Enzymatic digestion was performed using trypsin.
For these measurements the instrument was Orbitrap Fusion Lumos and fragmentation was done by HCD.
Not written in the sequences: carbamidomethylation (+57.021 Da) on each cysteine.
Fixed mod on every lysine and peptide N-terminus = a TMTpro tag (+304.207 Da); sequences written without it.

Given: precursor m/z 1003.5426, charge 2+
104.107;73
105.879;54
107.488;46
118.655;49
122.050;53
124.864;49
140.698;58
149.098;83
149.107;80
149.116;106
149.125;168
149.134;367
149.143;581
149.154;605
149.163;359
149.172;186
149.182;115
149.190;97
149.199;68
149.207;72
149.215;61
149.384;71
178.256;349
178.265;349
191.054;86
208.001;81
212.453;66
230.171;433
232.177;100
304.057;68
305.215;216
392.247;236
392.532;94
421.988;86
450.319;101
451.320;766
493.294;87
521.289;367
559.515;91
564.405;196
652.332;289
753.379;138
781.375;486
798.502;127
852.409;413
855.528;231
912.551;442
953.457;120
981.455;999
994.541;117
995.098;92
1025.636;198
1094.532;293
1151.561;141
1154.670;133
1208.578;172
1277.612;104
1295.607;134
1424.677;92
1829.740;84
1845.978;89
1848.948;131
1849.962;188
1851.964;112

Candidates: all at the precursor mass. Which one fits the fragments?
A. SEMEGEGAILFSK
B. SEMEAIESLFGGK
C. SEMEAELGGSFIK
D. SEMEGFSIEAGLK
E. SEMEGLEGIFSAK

The peptide is SEMEAELGGSFIK (C). The b and y ion matches total 7 for A, 9 for B, 17 for C, 6 for D and 5 for E.

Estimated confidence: 99%
Ions assigned: intact tag 305.215 | b1 392.247 | y1 451.320 | a2 493.294 | b2 521.289 | y2 564.405 | b3 652.332 | a4 753.379 | b4 781.375 | y4 798.502 | b5 852.409 | y5 855.528 | y6 912.551 | a6 953.457 | b6 981.455 | prec-H2O++ 994.541 | y7 1025.636 | b7 1094.532 | b8 1151.561 | y8 1154.670 | b9 1208.578 | b10-H2O 1277.612 | b10 1295.607 | b11-H2O 1424.677